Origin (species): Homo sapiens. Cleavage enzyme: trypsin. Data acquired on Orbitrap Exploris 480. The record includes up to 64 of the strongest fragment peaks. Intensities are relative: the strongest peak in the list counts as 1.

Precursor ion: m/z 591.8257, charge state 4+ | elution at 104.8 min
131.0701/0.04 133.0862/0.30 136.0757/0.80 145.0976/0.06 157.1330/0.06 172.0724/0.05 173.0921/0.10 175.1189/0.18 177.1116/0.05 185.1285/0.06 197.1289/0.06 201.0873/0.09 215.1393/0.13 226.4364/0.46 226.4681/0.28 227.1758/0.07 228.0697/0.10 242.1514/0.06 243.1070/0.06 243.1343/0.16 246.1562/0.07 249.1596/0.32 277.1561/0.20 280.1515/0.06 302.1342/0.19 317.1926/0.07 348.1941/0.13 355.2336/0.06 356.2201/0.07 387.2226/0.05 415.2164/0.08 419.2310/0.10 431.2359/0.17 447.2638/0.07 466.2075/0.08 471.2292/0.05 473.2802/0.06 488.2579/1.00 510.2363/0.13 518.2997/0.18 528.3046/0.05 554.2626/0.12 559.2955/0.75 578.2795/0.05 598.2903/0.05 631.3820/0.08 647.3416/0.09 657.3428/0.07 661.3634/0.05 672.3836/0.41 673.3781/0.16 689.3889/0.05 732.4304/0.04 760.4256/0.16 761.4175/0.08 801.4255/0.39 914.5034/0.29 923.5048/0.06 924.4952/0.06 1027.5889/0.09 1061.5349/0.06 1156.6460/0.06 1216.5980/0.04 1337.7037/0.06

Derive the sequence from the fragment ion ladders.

Since the precursor at m/z 591.8257 has charge 4+, its neutral mass is 2363.274 Da.

y fragments, read from the C-terminus, starting with one water and one proton (19.018):
y1 175.1189: +156.1011 = R
y2 246.1562: +71.0373 = A
y3 317.1926: +71.0364 = A
y4 431.2359: +114.0433 = N
y5 488.2579: +57.0220 = G
y6 559.2955: +71.0376 = A
y7 672.3836: +113.0881 = L/I
y8 801.4255: +129.0419 = E
y9 914.5034: +113.0779 = L/I
y10 1027.5889: +113.0855 = L/I
y11 1156.6460: +129.0571 = E
Gap from the last y ion to MH+: 1207.63 = a gap, not read here

With a proton (1.007) as the starting point, the b ladder from the N-terminus reads:
b2 277.1561: +276.1488 = a gap consistent with L/I + Y
b3 348.1941: +71.0380 = A
b4 419.2310: +71.0369 = A
b5 518.2997: +99.0687 = V
b6 631.3820: +113.0823 = L/I
b7 760.4256: +129.0436 = E
b8 923.5048: +163.0792 = Y
b ion 1337.7037: +414.1989 = a gap, not read here

The complement of y 1156.6460 lies 285.14 from b 923.5048: a gap consistent with E + R, or V + W

Reading, N- to C-terminus: (276.1488 Da)AAVLEY(285.14 Da)ELLELAGNAAR (unresolved stretches are given as masses). Read L as L or I.

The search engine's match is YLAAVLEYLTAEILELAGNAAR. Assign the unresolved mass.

YL accounts for the 276.1488 gap (calc. 276.147).
LTA accounts for the 285.14 gap (calc. 285.169).
Whole peptide: calculated 2363.274 Da, measured 2363.274.

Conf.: 0.99
Matched peaks:
136.0757	immonium Y
145.0976	int TA-CO
157.1330	int LA-CO
172.0724	int GN
173.0921	int TA
175.1189	y1+
185.1285	int LA
197.1289	int LT-H2O
201.0873	int AE
215.1393	int LT
227.1758	int IL
242.1514	int AAV
243.1070	int AGN
243.1343	int LE
246.1562	y2+
249.1596	a2+
277.1561	b2+
280.1515	y6++
302.1342	int TAE
317.1926	y3+
348.1941	b3+
355.2336	int LAAV
356.2201	int EIL
415.2164	int LTAE
419.2310	b4+
431.2359	y4+
471.2292	y5-NH3+
488.2579	y5+
518.2997	b5+
559.2955	y6+
631.3820	b6+
672.3836	y7+
732.4304	a7+
760.4256	b7+
801.4255	y8+
914.5034	y9+
923.5048	b8+
1027.5889	y10+
1156.6460	y11+
1337.7037	b12+